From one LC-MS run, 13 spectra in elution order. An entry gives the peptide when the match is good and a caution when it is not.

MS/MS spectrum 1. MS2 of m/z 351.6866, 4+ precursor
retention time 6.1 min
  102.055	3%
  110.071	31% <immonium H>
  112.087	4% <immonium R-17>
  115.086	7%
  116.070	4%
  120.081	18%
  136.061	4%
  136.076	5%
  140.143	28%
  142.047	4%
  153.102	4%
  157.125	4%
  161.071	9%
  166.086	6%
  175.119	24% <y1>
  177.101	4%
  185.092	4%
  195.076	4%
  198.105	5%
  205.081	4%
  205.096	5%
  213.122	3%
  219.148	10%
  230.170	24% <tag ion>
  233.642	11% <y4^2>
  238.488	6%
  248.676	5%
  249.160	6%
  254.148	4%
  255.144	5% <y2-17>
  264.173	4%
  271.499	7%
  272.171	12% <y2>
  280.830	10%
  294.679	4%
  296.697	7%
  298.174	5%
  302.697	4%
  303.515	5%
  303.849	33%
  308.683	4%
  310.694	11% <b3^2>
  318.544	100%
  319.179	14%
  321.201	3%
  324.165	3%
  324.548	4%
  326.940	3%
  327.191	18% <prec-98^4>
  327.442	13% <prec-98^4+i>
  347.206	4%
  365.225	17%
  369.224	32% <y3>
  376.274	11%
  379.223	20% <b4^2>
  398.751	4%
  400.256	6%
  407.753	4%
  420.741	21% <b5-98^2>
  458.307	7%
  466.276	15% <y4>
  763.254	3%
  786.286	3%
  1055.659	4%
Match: [TMT6plex]-RPHHT[Phospho]PPPR (confidence 0.99)
Mods: a TMT 6/10/11-plex tag on the N-terminus and phosphorylation on T5
Monoisotopic mass: 1402.7186 Da
Bond coverage: 6 of 8

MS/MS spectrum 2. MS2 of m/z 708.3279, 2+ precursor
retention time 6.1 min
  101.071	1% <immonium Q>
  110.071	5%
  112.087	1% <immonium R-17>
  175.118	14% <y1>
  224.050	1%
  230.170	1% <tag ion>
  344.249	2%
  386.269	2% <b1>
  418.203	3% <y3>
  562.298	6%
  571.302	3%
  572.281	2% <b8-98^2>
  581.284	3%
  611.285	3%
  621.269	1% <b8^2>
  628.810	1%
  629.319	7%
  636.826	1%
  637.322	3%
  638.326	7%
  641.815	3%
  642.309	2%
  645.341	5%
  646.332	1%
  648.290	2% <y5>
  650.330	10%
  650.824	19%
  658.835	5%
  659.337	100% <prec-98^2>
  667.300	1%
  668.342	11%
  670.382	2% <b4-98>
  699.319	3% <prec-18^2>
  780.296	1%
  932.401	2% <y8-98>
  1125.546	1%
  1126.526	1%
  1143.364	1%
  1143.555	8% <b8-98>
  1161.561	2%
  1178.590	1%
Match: [TMT6plex]-RTNS[Phospho]TEQDR (confidence 0.65); or [TMT6plex]-RT[Phospho]NSTEQDR (confidence 0.30)
The peaks do not settle the modification site.

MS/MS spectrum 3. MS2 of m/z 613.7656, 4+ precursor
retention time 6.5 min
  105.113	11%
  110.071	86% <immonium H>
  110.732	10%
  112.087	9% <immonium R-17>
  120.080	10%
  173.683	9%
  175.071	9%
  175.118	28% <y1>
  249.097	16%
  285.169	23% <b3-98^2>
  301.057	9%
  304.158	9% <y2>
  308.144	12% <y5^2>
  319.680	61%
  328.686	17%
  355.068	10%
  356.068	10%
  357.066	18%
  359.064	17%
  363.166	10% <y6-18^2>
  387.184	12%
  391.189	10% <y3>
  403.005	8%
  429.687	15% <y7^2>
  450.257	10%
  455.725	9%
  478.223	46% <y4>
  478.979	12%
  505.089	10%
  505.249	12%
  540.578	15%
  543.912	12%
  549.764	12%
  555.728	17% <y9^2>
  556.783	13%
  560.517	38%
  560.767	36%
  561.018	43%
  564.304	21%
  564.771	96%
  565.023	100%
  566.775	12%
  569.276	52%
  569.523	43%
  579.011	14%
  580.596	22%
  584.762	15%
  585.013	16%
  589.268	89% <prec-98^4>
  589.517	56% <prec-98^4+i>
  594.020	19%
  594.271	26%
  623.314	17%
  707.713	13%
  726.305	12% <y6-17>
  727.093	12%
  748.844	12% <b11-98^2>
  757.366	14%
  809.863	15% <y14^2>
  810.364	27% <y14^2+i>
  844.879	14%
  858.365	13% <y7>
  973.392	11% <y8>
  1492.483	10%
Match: [TMT6plex]-RNS[Phospho]S[Phospho]PSRPAHDDQHSSER (confidence 0.45); or [TMT6plex]-RNS[Phospho]SPS[Phospho]RPAHDDQHSSER (confidence 0.45); or [TMT6plex]-RNSS[Phospho]PS[Phospho]RPAHDDQHSSER (confidence 0.10)
The peaks do not settle the modification site.

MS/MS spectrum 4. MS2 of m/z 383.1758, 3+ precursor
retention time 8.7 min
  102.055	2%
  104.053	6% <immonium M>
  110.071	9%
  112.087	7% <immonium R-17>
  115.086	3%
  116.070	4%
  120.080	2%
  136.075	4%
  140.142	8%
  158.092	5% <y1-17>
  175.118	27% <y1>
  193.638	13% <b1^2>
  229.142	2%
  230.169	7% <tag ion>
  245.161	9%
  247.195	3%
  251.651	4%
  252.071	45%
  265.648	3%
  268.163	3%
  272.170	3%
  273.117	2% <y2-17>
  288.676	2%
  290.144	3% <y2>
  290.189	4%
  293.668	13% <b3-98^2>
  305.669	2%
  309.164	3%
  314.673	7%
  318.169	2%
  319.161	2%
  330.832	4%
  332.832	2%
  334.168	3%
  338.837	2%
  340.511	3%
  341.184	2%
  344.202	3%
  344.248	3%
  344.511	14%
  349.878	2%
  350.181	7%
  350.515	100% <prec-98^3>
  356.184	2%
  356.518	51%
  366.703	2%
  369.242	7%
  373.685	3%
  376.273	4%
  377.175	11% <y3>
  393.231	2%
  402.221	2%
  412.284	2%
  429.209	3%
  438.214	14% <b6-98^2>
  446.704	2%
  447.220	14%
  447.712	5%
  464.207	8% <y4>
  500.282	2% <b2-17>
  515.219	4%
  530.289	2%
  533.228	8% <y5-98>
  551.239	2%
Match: [TMT6plex]-RMS[Phospho]SSDR (confidence 0.98)
Mods: a TMT 6/10/11-plex tag on the N-terminus and phosphorylation on S3
Monoisotopic mass: 1146.5056 Da
Bond coverage: 5 of 6

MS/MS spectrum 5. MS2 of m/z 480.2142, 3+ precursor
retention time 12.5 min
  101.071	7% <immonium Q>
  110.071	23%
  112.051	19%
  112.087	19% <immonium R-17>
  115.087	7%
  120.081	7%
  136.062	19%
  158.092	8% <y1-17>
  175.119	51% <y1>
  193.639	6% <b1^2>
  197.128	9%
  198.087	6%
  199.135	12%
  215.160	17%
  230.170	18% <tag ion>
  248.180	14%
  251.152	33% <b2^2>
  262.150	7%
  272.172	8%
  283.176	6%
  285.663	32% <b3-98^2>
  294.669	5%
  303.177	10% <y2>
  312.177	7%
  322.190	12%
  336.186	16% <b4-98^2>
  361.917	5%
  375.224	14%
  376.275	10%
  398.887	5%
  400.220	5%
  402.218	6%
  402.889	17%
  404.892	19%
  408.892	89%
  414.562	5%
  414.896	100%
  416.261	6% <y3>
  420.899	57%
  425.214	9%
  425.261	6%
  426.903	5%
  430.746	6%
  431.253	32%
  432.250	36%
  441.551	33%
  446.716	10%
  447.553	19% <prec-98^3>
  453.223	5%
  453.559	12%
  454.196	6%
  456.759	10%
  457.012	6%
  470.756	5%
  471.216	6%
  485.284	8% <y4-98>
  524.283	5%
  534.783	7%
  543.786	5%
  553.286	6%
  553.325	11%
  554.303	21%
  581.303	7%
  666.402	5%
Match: [TMT6plex]-RDS[Phospho]TSS[Phospho]LQR (confidence 0.55); or [TMT6plex]-RDST[Phospho]SS[Phospho]LQR (confidence 0.20); or [TMT6plex]-RDS[Phospho]TS[Phospho]SLQR (confidence 0.10); or [TMT6plex]-RDSTS[Phospho]S[Phospho]LQR (confidence 0.05)
The peaks do not settle the modification site.

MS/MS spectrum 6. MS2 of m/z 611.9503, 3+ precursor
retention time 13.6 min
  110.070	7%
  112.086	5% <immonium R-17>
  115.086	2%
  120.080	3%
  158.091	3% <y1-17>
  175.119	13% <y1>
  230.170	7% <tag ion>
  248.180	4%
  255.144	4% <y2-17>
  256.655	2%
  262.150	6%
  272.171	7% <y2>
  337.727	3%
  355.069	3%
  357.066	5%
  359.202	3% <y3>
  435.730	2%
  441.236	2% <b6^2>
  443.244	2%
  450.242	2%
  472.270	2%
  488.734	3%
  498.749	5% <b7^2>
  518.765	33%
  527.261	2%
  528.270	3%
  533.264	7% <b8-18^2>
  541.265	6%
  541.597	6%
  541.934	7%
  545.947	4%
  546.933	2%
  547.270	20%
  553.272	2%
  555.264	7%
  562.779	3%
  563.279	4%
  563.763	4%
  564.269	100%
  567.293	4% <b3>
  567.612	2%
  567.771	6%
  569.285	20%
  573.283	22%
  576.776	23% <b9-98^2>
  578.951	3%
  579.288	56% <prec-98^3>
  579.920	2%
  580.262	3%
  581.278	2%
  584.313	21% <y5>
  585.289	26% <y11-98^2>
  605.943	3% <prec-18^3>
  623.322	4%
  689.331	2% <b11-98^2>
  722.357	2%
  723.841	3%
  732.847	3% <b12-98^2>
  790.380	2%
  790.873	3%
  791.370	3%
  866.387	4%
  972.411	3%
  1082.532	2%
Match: [TMT6plex]-SSYTGRDSS[Phospho]PQSPR (confidence 0.60); or [TMT6plex]-SSYTGRDS[Phospho]SPQSPR (confidence 0.40)
The peaks do not settle the modification site.

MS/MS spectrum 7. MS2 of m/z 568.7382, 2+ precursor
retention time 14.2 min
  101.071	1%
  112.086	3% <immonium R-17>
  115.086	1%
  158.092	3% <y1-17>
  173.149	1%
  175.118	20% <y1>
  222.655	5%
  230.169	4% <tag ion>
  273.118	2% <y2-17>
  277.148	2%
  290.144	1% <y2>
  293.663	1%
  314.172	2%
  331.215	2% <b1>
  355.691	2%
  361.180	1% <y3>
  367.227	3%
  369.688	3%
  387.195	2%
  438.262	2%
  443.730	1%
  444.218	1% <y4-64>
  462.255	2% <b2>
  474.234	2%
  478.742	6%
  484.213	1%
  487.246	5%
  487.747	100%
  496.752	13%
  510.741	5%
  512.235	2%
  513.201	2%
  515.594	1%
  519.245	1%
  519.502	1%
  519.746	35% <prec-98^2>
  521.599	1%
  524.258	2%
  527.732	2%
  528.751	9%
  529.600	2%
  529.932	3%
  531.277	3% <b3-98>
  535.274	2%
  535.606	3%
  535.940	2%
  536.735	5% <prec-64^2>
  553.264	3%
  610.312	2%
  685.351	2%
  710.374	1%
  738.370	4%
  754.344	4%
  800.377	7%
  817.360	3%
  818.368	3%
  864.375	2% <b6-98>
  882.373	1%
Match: [TMT6plex]-TMS[Phospho]M[Oxidation]ADR (confidence 0.99)
Mods: a TMT 6/10/11-plex tag on the N-terminus, phosphorylation on S3 and oxidation on M4
Monoisotopic mass: 1135.4606 Da
Bond coverage: 5 of 6

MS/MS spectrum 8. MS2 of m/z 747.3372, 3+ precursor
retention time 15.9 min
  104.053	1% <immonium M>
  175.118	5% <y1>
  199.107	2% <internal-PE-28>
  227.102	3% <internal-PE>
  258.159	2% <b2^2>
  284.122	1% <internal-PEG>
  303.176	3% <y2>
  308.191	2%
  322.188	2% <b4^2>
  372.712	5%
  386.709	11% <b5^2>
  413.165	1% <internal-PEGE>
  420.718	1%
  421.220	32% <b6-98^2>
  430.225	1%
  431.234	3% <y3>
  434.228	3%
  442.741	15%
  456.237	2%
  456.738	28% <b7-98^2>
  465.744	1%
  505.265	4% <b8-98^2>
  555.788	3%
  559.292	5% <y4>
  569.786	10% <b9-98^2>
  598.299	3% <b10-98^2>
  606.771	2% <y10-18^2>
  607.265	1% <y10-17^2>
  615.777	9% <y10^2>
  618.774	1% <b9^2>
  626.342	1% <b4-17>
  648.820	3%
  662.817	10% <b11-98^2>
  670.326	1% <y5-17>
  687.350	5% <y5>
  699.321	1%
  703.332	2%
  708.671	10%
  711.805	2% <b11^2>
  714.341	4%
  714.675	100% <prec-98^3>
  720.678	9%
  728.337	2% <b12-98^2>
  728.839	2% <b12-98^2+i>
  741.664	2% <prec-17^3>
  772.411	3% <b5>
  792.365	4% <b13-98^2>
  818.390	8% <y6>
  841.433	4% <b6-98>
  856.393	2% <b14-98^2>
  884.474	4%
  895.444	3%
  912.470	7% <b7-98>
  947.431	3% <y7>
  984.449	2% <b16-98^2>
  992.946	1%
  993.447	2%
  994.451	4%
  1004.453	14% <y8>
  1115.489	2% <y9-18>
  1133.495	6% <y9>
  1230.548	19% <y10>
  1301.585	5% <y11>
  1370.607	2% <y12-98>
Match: [TMT6plex]-REGAES[Phospho]APEGEMQQQQR (confidence 0.99)
Mods: a TMT 6/10/11-plex tag on the N-terminus and phosphorylation on S6
Monoisotopic mass: 2238.9892 Da
Bond coverage: 14 of 16

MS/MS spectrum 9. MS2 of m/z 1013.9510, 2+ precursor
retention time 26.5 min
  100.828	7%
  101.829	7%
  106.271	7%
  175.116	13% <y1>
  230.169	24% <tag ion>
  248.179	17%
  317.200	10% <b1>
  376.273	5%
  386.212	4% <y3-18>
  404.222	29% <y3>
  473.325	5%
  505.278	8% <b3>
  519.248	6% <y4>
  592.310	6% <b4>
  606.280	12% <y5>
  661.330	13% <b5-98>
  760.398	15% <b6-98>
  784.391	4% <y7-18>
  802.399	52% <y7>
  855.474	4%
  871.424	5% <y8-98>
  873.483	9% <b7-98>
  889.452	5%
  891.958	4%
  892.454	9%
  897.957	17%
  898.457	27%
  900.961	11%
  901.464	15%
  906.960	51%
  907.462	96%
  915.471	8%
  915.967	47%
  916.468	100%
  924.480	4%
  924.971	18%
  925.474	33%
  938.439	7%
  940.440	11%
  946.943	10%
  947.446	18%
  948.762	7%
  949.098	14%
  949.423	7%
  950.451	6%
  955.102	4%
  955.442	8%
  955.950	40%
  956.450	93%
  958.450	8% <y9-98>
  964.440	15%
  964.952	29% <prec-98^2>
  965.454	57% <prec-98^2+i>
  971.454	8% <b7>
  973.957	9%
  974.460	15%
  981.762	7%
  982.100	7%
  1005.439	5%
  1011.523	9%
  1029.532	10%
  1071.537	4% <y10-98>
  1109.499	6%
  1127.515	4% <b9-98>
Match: [TMT6plex]-SSTSS[Phospho]VISS[Phospho]PVSDQTR (confidence 0.95)
Mods: a TMT 6/10/11-plex tag on the N-terminus, phosphorylation on S5 and phosphorylation on S9
Monoisotopic mass: 2025.8860 Da
Bond coverage: 9 of 15

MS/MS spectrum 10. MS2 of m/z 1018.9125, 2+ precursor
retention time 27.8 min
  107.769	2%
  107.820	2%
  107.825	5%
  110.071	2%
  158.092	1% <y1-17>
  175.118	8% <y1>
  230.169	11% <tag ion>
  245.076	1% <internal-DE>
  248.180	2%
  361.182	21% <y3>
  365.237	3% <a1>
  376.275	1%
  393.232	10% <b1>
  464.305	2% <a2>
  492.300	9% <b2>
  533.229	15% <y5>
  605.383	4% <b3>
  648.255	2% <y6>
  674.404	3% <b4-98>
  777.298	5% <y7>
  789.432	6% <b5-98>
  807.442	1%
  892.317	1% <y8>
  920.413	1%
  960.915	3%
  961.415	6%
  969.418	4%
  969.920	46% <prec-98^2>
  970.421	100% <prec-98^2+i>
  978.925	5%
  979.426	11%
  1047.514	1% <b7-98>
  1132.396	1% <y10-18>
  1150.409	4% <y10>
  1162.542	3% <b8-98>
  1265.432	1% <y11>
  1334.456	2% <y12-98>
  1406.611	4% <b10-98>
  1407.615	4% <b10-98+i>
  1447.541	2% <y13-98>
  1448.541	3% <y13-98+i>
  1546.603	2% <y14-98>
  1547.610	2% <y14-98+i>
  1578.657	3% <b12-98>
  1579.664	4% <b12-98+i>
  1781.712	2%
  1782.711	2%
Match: [TMT6plex]-YVIS[Phospho]DEEDEDGDGER (confidence 0.99)
Mods: a TMT 6/10/11-plex tag on the N-terminus and phosphorylation on S4
Monoisotopic mass: 2035.8098 Da
Bond coverage: 11 of 14

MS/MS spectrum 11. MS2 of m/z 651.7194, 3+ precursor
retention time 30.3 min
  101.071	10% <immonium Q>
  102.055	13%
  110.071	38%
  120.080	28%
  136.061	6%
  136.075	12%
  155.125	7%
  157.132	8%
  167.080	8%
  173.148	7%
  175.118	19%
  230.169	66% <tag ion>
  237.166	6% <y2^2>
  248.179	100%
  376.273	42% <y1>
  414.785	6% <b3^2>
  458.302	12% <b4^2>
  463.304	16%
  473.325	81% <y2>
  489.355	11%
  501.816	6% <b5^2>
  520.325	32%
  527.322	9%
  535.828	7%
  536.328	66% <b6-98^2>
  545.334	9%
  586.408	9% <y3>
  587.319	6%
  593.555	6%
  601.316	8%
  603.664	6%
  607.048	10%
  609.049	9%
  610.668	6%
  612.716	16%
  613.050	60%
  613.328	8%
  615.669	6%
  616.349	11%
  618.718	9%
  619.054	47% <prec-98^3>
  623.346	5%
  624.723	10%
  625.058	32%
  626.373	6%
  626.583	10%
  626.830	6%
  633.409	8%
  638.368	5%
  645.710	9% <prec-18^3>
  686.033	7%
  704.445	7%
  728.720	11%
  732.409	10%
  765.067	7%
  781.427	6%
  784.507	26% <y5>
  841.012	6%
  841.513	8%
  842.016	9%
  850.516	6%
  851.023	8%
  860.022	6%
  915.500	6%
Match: [TMT6plex]-QK[TMT6plex]LSSS[Phospho]PTLPK[TMT6plex] (confidence 0.90); or [TMT6plex]-QK[TMT6plex]LSS[Phospho]SPTLPK[TMT6plex] (confidence 0.05)
The peaks do not settle the modification site.
Mods: a TMT 6/10/11-plex tag on the N-terminus, a TMT 6/10/11-plex tag on K2, phosphorylation on S6 and a TMT 6/10/11-plex tag on K11
Monoisotopic mass: 1952.1316 Da
Bond coverage: 7 of 10

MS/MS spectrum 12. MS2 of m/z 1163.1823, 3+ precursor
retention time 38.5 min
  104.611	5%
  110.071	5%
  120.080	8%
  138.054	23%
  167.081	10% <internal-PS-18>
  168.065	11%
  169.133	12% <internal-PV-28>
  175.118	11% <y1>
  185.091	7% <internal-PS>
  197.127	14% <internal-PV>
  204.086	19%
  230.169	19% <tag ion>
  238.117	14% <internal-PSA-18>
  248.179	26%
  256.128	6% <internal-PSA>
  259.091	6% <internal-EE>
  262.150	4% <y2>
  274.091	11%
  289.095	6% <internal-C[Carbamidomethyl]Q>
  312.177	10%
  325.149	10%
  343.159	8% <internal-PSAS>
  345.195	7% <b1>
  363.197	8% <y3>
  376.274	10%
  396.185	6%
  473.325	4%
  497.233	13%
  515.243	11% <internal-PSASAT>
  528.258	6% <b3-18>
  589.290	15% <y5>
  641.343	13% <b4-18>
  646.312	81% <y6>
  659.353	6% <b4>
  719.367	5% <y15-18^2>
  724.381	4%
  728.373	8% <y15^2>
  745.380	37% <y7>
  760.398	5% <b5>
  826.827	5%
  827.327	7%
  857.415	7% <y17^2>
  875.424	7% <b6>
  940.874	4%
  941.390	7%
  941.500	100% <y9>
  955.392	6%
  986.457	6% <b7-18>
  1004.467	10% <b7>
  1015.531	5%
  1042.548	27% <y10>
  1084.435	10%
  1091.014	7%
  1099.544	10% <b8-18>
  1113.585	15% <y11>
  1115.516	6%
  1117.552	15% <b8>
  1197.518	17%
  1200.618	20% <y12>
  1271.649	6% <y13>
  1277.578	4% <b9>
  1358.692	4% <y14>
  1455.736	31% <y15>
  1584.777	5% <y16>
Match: [TMT6plex]-DNSITDEIC[Carbamidomethyl]QS[Phospho]DSEEPSASATPVVGPETSR (confidence 0.55); or [TMT6plex]-DNSITDEIC[Carbamidomethyl]QSDS[Phospho]EEPSASATPVVGPETSR (confidence 0.40)
The peaks do not settle the modification site.

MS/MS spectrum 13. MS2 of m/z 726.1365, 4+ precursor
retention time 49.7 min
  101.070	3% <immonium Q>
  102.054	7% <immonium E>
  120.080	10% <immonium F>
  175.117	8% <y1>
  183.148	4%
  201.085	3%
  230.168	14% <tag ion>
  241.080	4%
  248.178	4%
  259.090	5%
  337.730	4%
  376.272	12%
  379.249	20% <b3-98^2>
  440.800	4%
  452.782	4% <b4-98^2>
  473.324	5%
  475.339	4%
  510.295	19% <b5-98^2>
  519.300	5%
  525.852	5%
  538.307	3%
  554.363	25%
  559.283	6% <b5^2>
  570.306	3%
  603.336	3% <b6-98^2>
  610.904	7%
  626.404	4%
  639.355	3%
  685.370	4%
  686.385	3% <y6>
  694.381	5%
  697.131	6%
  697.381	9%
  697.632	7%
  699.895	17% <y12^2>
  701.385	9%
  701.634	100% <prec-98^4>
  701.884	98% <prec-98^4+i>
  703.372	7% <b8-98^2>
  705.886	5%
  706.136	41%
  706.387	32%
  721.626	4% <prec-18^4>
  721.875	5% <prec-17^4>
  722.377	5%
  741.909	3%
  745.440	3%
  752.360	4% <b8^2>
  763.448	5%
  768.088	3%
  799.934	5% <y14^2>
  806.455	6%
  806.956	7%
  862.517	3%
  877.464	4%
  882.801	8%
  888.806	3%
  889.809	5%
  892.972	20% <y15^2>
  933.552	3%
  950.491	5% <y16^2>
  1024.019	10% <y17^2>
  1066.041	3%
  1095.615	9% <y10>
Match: [TMT6plex]-S[Phospho]K[TMT6plex]TFDWAEFRPIAQALAQQR (confidence 0.50); or [TMT6plex]-SK[TMT6plex]T[Phospho]FDWAEFRPIAQALAQQR (confidence 0.40)
The peaks do not settle the modification site.

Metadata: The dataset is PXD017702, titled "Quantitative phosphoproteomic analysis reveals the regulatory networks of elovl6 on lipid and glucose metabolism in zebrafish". Taxon: Danio rerio. Experimental condition: material: liver; extract: IMAC phosphopeptide enrichment; tmt mix: wild type and elovl6 knockout livers. Proteins were subjected to digestion with trypsin. Measured on Q Exactive Plus (HCD).